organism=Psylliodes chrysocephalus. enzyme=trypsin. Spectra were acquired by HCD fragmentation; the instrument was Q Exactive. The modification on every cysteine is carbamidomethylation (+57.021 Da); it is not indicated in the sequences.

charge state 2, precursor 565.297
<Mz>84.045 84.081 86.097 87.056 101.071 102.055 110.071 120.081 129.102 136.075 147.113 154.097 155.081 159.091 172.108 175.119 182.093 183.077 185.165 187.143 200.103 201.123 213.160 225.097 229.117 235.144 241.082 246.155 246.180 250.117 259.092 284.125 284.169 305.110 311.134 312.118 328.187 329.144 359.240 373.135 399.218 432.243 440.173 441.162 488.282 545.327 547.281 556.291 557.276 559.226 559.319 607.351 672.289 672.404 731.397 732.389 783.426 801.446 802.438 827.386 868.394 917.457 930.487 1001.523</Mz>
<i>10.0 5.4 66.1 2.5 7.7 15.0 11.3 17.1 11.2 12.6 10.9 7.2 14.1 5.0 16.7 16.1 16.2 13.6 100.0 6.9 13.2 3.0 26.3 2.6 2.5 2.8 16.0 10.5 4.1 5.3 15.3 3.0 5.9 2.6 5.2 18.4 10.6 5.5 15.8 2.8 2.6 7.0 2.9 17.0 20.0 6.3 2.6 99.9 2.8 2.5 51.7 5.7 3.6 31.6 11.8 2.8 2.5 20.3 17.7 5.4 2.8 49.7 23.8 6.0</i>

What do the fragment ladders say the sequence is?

Charge 2+ and m/z 565.297 put the neutral mass of the precursor at 1128.579 Da.

Series: y; read from: C-terminus; start: water plus a proton (19.018):
y1 175.119: +156.101 = R
y2 246.155: +71.036 = A
y3 359.240: +113.085 = L/I
y4 488.282: +129.042 = E
y5 559.319: +71.037 = A
y6 672.404: +113.085 = L/I
y7 801.446: +129.042 = E
y8 930.487: +129.041 = E
y9 1001.523: +71.036 = A
Delta (MH+ - last y): 128.06 = Q

b-ion ladder, read starting at the N-terminus, from a single proton (1.007):
b2 200.103: +199.096 = a gap consistent with A + Q
b3 329.144: +129.041 = E

So the match is QAEELAELAR, and its mass works out to 1128.578 Da. The mass differences alone cannot distinguish L from I.

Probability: 0.99
Matched peaks: 84.045 [immonium E-18]; 86.097 [immonium L/I]; 101.071 [a1]; 102.055 [immonium E]; 172.108 [a2]; 175.119 [y1]; 182.093 [b2-18]; 183.077 [b2-17]; 200.103 [b2]; 241.082 [int(EE-18)]; 246.155 [y2]; 259.092 [int(EE)]; 311.134 [b3-18]; 312.118 [b3-17]; 329.144 [b3]; 359.240 [y3]; 440.173 [b4-18]; 441.162 [b4-17]; 488.282 [y4]; 556.291 [prec-18^2+]; 559.319 [y5]; 672.404 [y6]; 801.446 [y7]; 930.487 [y8]; 1001.523 [y9]
Further peaks fit a co-eluting peptide: VIDAGEIGEVK/2 at m/z 565.31, with 147.113 [y1]; 213.160 [b2]; 246.180 [y2]; 328.187 [b3]; 432.243 [y4]; 545.327 [y5]; 731.397 [y7]; 917.457 [y9]